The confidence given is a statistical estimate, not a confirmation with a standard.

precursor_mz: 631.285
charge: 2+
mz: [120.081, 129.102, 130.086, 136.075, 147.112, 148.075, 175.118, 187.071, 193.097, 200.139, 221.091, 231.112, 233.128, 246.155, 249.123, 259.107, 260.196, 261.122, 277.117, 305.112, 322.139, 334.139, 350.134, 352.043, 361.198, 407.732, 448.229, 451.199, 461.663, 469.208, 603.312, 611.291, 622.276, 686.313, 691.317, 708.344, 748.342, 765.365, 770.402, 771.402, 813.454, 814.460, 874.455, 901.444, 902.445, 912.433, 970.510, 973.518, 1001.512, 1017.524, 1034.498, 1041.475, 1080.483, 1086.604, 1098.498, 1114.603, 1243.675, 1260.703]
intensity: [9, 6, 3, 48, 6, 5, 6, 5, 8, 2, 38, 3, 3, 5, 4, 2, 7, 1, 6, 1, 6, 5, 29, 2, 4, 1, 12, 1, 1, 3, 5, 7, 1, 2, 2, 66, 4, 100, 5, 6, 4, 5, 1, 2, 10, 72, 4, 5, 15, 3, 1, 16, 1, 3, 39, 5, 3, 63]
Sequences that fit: {"YGEFGPYSWR": 0.99}
Formula: C61H76N14O16
Cleavages seen: 9 of 9
Neutral mass: 1260.555 Da
Ion assignments: 175.118 y1+, 361.198 y2+, 448.229 y3+, 611.291 y4+, 708.344 y5+, 765.365 y6+, 912.433 y7+, 1041.475 y8+, 1098.498 y9+, 221.091 b2+, 350.134 b3+, 691.317 y5-NH3+, 748.342 y6-NH3+, 1080.483 y9-H2O+, 193.097 a2+, 322.139 a3+, 622.276 parent-H2O++, 187.071 internal-GE, 233.128 internal-PY-CO, 249.123 internal-EF-CO, 259.107 internal-EF-H2O, 261.122 internal-PY, 277.117 internal-EF, 334.139 internal-GEF, 120.081 immonium F, 136.075 immonium Y

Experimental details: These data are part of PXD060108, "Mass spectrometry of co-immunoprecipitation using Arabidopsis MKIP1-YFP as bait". The sample was sourced from Arabidopsis thaliana. Soluble leaf proteins immunoprecipitated with anti-YFP µMACS beads; TCA precipitation, microwave trypsin digestion, optional Phoenix cleanup; nanoAcquity C18 90-min gradient, Q Exactive DDA top12 HCD; MaxQuant. Experimental condition: strain: Col-0; extract: anti-YFP co-immunoprecipitate. The protein sample was treated with trypsin for digestion. MS used: Q Exactive. Processing: isotope clusters collapsed and converted to charge 1; other peaks left as measured.